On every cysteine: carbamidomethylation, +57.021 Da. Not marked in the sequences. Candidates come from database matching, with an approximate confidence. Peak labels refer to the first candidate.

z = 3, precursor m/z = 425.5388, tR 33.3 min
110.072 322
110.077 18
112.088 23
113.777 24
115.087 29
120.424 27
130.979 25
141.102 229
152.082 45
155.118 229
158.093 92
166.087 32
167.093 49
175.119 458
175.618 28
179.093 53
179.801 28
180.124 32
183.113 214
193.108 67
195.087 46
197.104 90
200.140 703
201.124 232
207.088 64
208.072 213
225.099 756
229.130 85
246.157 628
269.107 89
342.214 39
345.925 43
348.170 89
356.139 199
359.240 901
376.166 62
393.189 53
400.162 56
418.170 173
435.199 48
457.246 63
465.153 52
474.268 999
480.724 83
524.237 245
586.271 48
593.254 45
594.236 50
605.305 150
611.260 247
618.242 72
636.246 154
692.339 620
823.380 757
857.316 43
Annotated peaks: 175.119 -> y1 +R; 246.157 -> y2 +A; 359.240 -> y3 +I; 180.124 -> y3++; 474.268 -> y4 +D; 605.305 -> y5 +M; 692.339 -> y6 +S; 823.380 -> y7 +M; 480.724 -> y8++ +H; 524.237 -> y9++ +S; 158.093 -> y1-NH3; 229.130 -> y2-NH3; 342.214 -> y3-NH3; 457.246 -> y4-NH3; 435.199 -> b4-NH3; 200.140 -> a2; 183.113 -> int(IS-H2O); 197.104 -> int(SH-CO); 201.124 -> int(IS); 207.088 -> int(SH-H2O); 225.099 -> int(SH); 269.107 -> int(HM); 356.139 -> int(SHM); 110.072 -> imm. H; 112.088 -> imm. R-NH3
Peptide: NISHMSMDIAR
Estimated probability: 99%
Not ruled out: none found
Molecular formula: C51H87N17O17S2
Calculated mass: 1273.5907 Da
Share of listed intensity explained: 77%
Bonds covered: 9 of 10
Protein match: WD repeat and FYVE domain-containing protein 1 (WDFY1, Q8IWB7)
Measured neutral mass: 1273.595 Da
Stretches of unproven order: N1-I2

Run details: Sample from Homo sapiens. Precursors were fragmented using HCD.